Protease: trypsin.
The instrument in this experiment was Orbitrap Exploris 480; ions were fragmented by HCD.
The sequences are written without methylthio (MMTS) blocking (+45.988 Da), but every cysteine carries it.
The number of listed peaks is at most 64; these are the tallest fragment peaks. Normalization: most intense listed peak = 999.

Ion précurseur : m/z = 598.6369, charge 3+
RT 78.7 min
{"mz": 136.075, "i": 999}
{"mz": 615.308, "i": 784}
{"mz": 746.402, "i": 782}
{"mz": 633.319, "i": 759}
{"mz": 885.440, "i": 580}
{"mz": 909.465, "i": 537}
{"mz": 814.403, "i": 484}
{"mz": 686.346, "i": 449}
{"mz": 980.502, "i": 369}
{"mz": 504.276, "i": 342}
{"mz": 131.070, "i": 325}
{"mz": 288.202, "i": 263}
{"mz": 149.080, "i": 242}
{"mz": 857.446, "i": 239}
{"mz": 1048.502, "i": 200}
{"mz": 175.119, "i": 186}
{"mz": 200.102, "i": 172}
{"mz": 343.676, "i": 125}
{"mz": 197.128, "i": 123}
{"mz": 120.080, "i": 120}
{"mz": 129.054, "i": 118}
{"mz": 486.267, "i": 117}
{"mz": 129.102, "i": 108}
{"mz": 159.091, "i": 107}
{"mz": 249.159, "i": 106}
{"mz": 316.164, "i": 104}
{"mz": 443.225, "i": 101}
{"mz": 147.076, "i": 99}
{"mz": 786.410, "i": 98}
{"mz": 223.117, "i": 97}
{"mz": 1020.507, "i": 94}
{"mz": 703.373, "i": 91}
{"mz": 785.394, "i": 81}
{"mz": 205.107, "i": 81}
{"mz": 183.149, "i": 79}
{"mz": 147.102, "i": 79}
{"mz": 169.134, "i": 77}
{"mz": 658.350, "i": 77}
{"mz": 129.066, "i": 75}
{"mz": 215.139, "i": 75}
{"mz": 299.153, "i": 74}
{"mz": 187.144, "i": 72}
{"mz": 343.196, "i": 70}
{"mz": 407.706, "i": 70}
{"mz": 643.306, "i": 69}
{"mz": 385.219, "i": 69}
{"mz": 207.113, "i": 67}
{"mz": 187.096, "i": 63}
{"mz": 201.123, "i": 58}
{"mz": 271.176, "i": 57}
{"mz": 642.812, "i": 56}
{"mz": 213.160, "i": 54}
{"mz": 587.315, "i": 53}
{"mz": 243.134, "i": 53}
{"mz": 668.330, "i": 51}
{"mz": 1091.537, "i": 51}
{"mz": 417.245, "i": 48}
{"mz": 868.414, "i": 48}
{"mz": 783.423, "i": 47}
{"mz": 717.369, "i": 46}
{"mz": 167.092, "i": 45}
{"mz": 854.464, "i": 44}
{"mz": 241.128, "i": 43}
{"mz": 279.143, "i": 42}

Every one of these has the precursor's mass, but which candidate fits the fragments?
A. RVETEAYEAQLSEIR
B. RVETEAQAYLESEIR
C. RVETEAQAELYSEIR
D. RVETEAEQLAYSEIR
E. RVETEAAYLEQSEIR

RVETEAQAYLESEIR, candidate B.

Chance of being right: 0.99
Matched peaks:
mz,ion
120.080,b2-17(2+)
136.075,imm Y
175.119,y1
200.102,int(AQ)
215.139,int(LE-28)
243.134,int(LE)
271.176,y2-17
288.202,y2
299.153,b5-18(2+)
343.676,b6(2+)
385.219,b3
407.706,b7(2+)
417.245,y3
443.225,b8(2+)
486.267,b4
504.276,y4
587.315,a5
615.308,b5
633.319,y5
658.350,a6
668.330,b6-18
686.346,b6
746.402,y6
786.410,a7
814.403,b7
857.446,a8
868.414,b8-17
885.440,b8
909.465,y7
980.502,y8
1020.507,a9
1048.502,b9
1091.537,y9-17